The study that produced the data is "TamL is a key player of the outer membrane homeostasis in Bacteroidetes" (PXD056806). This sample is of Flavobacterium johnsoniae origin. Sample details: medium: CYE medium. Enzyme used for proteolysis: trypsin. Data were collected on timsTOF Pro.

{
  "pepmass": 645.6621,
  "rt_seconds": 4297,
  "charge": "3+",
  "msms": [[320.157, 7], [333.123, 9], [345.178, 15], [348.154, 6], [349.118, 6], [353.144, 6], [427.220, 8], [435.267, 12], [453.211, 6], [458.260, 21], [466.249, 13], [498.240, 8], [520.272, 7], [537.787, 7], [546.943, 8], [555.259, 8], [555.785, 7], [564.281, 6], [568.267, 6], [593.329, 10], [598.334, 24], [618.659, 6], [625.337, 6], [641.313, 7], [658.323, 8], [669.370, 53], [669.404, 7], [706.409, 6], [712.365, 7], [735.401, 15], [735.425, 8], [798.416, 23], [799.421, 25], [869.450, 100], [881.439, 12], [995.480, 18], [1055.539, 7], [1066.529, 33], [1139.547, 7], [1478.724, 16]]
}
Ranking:
1. SKEIYLM[+15.9949]NAAEAYFLR, probability 0.99
Chemical formula: C88H135N21O26S
Calculated mass: 1933.9608 Da
Mass error: +1.9 ppm
Share of listed intensity explained: 58%
Cleavages seen: 9 of 15
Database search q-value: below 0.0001
Protein match: Susd and RagB outer membrane lipoprotein (SAMN05444388_10227, A0A1M5IBB6)
Position in protein: 342-357
Measured neutral mass: 1933.964 Da
Explained peaks: int. M[+15.9949]NA (333.123); b3 (345.178); y3 (435.267); b4 (458.260); b8(2+) (498.240); y4 (598.334); y5 (669.370); y6 (798.416); y7 (869.450); b7 (881.439); b8 (995.480); b9 (1066.529)